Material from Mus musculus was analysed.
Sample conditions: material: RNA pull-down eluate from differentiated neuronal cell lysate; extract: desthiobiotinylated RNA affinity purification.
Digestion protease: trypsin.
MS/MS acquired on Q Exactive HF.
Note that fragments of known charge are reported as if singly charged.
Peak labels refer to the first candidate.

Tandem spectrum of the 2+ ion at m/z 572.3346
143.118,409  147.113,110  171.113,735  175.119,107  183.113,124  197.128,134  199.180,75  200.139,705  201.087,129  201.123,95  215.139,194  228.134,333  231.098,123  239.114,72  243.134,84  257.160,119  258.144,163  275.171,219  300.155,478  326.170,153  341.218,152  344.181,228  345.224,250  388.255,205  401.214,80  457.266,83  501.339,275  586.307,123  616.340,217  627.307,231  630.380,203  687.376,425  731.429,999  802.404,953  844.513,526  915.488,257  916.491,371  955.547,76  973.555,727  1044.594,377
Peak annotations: y1+ +K = 147.113, y2+ +Q = 275.171, y3+ +I = 388.255, y4+ +L = 501.339, y5+ +E = 630.380, y6+ +T = 731.429, y7+ +I = 844.513, y8+ +E = 973.555, y9+ +A = 1044.594, b2+ +VA = 171.113, b3+ +E = 300.155, y2-H2O+ = 257.160, y2-NH3+ = 258.144, y8-H2O+ = 955.547, a2+ = 143.118, int IT-H2O = 197.128, int AE = 201.087, int IT = 215.139, int TE = 231.098, int EI = 243.134, int EIT-H2O = 326.170, int EIT = 344.181, int ITEL = 457.266
Best match: VAEITELIQK
Reliability: 99%
Theoretical neutral mass: 1142.6547 Da
Error: -0.0 ppm
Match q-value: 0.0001
Protein match: Exosome complex component RRP45 (Exosc9, Q9JHI7)
Location: 258-267
Taxon: Mus musculus
Precursor neutral mass: 1142.655 Da
Residues the ladder does not order: none